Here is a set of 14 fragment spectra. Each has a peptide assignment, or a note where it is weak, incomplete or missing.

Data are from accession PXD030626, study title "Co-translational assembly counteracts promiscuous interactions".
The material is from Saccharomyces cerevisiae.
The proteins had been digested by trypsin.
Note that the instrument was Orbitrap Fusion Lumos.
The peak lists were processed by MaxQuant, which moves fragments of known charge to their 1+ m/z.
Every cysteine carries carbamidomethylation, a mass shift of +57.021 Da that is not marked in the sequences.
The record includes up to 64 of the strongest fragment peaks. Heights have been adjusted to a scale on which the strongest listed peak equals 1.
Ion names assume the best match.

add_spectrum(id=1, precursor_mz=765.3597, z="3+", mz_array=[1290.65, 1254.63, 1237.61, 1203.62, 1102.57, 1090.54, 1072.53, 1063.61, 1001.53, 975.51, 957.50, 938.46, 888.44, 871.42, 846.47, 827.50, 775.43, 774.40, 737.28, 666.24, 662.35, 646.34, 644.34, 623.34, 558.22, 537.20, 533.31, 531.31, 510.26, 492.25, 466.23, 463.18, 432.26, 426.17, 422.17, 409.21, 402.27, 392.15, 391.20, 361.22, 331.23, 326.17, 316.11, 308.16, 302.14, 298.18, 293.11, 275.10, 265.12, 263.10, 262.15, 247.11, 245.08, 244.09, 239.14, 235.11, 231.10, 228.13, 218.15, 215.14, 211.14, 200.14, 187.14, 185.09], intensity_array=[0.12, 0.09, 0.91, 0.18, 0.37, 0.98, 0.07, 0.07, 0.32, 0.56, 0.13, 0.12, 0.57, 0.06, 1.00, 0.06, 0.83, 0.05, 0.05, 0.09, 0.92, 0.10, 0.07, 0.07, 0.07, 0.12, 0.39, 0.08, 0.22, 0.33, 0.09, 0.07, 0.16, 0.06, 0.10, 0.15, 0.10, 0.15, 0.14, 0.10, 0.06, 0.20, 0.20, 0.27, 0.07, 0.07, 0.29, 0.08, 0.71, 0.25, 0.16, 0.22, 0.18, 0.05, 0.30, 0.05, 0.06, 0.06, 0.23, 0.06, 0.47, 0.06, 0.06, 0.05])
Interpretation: no confident match

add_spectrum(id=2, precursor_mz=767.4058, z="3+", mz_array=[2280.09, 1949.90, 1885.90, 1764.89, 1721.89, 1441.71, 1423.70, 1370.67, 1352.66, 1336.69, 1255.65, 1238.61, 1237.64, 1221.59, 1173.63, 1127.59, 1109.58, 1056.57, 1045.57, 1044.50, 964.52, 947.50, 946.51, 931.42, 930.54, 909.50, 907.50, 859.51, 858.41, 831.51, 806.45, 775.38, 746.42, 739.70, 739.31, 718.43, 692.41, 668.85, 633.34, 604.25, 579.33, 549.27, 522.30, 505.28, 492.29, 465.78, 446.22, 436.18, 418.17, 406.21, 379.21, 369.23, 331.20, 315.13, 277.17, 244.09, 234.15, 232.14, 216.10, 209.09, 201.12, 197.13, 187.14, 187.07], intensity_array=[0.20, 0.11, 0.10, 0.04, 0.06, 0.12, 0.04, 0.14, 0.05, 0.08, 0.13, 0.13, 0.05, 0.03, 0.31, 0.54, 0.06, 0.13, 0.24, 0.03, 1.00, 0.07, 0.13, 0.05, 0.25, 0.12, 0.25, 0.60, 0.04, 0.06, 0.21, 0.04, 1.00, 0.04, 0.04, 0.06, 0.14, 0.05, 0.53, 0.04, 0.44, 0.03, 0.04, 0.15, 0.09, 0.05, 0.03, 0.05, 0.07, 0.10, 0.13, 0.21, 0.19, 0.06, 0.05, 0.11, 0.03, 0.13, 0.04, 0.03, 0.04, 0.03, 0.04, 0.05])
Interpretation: unknown

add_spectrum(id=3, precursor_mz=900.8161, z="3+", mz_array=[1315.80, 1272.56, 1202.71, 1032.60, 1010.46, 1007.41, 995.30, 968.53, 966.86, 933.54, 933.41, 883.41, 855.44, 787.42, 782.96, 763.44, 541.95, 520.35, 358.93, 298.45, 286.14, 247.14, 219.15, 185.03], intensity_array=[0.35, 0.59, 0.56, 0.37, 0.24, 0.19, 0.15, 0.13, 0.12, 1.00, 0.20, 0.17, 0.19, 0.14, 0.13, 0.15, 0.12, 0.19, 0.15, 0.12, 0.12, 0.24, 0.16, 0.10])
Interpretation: unassigned

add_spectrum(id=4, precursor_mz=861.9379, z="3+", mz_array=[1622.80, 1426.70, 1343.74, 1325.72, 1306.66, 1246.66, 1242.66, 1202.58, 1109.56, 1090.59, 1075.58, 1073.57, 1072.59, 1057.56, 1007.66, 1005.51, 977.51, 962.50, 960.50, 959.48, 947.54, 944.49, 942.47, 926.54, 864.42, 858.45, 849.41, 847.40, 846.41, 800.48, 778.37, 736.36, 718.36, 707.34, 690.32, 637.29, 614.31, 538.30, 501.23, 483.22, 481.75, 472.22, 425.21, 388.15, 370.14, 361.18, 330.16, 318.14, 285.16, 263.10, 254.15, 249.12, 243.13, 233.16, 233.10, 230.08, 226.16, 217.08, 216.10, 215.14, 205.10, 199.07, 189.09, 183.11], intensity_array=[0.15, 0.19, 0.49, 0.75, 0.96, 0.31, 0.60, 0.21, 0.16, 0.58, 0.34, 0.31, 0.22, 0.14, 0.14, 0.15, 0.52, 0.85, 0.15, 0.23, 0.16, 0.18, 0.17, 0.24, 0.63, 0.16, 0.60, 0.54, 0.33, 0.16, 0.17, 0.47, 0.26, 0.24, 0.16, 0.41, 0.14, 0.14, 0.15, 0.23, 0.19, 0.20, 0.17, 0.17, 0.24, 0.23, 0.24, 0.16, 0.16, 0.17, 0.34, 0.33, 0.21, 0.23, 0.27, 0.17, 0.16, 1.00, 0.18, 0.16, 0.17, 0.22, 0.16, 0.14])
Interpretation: not identified

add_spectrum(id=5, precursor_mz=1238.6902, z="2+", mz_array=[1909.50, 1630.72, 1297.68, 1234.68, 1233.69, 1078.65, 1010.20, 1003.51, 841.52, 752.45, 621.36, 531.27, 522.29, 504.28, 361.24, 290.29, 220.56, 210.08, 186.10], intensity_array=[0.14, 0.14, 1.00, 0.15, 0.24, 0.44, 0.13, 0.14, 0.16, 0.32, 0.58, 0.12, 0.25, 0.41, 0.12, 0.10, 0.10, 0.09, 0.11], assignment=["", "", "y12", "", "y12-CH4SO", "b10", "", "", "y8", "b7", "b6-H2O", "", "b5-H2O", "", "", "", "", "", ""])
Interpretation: [-17.0265]-QIITTVLLNVTPPDM[+15.9949]PGINLISK, possible

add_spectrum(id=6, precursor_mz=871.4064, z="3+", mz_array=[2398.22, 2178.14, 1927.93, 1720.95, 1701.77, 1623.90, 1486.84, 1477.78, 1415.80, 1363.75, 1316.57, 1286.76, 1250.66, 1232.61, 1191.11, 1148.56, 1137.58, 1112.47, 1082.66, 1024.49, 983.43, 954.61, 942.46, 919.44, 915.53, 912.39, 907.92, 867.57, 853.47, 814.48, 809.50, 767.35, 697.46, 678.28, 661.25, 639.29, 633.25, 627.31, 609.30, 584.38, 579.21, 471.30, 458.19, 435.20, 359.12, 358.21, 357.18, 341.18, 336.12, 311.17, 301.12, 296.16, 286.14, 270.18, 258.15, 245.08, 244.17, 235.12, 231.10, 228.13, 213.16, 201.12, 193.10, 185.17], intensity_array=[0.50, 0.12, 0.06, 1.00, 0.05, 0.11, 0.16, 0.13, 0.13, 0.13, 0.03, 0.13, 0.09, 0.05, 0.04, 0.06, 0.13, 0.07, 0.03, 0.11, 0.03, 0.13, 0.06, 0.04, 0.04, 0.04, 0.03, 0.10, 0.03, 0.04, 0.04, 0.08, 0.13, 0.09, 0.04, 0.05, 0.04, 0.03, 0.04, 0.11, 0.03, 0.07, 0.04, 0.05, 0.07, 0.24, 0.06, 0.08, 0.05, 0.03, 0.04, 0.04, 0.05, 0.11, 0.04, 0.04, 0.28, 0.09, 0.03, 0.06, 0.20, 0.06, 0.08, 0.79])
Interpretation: unknown

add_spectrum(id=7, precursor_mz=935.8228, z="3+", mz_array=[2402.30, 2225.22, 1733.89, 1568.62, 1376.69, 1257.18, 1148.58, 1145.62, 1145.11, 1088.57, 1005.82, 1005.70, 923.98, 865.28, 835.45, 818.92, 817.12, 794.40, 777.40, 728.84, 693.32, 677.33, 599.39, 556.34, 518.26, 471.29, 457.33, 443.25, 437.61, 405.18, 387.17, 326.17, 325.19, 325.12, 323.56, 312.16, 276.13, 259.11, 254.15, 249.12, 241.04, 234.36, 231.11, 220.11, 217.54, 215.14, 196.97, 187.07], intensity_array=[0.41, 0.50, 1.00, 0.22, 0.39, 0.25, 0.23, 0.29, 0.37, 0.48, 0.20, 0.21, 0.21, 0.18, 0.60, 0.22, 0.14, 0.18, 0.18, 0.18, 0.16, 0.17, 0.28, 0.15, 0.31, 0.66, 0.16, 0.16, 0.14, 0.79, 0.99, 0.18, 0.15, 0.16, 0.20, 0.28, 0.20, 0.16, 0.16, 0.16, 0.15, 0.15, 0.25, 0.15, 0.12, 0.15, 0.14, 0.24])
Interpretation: none found

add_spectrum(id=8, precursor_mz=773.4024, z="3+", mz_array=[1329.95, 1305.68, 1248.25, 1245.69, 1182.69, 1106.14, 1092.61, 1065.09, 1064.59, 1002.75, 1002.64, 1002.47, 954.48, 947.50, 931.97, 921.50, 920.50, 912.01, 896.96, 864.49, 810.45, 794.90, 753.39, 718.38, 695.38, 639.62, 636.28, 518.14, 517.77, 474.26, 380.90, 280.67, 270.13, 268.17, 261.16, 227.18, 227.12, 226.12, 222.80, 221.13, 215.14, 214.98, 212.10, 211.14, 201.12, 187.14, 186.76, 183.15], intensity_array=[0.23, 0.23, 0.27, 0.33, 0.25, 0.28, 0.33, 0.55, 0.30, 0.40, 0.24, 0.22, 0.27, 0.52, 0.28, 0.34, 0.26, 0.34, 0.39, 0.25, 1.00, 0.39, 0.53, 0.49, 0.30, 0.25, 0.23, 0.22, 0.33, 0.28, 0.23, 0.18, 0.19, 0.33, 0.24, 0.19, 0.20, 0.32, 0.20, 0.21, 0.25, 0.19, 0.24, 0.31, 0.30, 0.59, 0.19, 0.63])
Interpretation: unassigned

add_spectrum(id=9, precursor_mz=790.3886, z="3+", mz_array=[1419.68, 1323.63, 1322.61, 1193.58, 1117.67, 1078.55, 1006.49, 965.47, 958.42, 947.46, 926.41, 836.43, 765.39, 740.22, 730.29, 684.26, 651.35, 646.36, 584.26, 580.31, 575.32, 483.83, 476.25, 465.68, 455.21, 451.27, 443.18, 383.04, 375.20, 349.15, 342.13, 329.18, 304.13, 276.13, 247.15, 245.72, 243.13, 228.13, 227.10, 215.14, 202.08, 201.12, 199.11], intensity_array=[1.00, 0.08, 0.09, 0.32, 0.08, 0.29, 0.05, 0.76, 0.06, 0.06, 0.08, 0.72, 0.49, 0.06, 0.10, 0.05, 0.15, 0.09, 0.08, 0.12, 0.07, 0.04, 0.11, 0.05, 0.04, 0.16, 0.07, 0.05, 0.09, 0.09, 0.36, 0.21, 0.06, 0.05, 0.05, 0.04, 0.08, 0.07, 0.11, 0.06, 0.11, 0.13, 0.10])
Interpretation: unknown

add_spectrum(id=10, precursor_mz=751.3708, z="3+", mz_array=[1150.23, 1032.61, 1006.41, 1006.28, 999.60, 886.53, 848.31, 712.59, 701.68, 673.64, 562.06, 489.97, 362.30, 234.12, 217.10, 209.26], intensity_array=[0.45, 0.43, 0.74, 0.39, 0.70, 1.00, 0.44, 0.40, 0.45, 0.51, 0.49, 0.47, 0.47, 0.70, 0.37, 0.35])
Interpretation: unassigned

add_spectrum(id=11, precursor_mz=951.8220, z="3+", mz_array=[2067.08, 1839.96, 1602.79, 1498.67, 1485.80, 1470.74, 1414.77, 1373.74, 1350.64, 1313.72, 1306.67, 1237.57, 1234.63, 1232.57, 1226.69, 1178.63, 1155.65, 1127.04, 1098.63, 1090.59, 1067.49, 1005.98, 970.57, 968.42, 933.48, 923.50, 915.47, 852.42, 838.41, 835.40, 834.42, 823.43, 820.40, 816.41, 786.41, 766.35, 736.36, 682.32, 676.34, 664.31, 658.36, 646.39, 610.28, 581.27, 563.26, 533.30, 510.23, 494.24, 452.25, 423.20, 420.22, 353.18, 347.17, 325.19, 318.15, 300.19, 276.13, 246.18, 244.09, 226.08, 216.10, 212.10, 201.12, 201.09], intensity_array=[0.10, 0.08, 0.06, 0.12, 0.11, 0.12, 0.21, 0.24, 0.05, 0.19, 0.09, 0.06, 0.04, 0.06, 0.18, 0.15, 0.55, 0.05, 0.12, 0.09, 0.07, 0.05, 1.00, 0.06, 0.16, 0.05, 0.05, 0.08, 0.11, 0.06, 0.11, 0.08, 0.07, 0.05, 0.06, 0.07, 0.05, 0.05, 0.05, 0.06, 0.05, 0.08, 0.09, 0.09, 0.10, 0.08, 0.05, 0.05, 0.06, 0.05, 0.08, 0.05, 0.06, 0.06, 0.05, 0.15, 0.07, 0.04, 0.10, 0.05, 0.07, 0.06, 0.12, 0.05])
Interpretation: no confident match

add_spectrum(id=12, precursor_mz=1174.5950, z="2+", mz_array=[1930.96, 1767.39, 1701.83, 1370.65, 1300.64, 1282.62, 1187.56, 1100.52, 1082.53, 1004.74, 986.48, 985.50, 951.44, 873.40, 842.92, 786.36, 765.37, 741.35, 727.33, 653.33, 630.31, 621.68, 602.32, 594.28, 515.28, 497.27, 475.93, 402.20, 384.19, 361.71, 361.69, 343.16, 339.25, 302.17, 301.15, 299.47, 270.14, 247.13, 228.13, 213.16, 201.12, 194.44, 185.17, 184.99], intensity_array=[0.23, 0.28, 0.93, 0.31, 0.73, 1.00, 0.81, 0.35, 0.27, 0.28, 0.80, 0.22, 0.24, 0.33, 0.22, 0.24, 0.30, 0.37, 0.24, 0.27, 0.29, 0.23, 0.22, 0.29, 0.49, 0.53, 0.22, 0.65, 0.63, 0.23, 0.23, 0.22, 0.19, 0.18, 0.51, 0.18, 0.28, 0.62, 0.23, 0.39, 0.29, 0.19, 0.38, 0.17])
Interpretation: not identified

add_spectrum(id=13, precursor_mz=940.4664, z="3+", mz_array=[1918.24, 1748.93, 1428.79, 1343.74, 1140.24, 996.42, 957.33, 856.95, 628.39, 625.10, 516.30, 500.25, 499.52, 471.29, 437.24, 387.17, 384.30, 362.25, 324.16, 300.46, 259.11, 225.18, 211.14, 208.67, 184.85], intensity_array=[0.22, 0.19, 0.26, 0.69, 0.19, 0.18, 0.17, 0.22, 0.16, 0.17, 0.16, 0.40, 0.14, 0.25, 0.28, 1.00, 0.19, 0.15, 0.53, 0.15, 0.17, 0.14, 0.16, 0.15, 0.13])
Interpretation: unidentified

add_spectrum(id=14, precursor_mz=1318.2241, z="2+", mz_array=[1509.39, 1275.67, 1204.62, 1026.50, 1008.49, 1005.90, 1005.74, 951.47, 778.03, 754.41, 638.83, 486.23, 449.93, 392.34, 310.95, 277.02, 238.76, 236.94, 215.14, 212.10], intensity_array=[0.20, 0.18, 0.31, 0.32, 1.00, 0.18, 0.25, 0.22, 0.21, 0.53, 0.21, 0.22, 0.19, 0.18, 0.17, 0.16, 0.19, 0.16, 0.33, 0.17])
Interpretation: not identified